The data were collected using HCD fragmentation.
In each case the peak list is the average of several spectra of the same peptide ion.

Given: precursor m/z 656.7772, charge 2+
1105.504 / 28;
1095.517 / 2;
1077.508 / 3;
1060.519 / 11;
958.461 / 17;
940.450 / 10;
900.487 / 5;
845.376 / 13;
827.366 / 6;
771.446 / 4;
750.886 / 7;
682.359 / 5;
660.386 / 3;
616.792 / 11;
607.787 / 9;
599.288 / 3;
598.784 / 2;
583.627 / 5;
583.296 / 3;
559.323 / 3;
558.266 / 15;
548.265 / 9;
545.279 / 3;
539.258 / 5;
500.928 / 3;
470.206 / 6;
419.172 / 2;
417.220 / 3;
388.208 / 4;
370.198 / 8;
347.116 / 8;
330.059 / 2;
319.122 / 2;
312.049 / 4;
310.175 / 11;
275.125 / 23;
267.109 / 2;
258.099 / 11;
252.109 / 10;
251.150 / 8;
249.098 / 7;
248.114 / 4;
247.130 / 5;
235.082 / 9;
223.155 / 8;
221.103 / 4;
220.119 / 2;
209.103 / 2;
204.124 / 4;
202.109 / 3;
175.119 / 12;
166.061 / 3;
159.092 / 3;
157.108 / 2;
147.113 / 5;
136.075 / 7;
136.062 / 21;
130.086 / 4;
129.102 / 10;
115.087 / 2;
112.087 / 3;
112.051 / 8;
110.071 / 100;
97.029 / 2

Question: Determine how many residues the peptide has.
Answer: 10 residues in total.

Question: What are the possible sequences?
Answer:
  H(ph)HITADGYYR | very strong, 99%

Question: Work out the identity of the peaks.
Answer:
- 110.071: Imm-H
- 112.087: Imm-R-NH3
- 136.075: Imm-Y
- 157.108: y1-H2O
- 175.119: y1
- 539.258: y9-H2O++
- 548.265: y9++
- 558.266: y4
- 607.787: parent-H3PO4++
- 827.366: y7-H2O
- 845.376: y7
- 940.450: y8-H2O
- 958.461: y8
- 1077.508: y9-H2O
- 1095.517: y9

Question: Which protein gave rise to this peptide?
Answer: Large ribosomal subunit protein bL32 (rpmF, P0A7N4), residues 41 to 50.

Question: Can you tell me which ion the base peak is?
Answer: The peak at m/z 110.071 is assigned to Imm-H, which represents the immonium ion of histidine.

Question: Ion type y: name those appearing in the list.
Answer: y1, y4, y7, y8 and y9.